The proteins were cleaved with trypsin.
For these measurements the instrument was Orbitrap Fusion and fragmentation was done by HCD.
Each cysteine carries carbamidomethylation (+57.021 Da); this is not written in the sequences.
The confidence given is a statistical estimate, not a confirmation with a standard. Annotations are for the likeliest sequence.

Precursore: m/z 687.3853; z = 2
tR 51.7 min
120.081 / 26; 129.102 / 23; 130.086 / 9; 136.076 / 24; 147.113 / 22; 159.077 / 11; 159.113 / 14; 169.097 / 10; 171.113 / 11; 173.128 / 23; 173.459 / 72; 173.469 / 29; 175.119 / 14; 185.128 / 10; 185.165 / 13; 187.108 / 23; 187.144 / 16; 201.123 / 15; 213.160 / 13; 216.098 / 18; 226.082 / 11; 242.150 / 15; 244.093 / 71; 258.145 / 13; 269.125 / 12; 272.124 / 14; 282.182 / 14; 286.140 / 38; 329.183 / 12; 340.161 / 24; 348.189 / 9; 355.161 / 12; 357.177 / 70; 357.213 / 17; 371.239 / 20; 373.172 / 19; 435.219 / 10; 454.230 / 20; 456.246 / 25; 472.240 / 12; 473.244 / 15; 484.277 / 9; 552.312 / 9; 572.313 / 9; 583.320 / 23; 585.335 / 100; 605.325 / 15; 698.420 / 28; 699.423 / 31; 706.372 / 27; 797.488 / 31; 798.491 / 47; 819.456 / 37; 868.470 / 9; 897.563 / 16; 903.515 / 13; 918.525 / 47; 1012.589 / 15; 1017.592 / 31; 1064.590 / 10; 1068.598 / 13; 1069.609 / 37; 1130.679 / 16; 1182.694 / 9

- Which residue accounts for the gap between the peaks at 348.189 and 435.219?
  With a residue mass of 87.032, serine (S) matches the gap of 87.030.

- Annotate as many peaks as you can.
  147.113: y1+
348.189: y4+
435.219: y5+
605.325: y7+
706.372: y8+
819.456: y9+
918.525: y10+
1017.592: y11+
1130.679: y12+
244.093: b2+
357.177: b3+
456.246: b4+
129.102: y1-H2O+
130.086: y1-NH3+
187.108: y2-NH3+
226.082: b2-H2O+
216.098: a2+
329.183: a3+
258.145: int(GLS)

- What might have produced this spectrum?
  NELVVLTGLSGSGK - 0.99

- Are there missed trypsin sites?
  No site was missed.

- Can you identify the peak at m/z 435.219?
  Ion y5+ is the peak at m/z 435.219: the last 5 residues (SGSGK), charge 1+.

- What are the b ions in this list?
  b2, b3 and b4.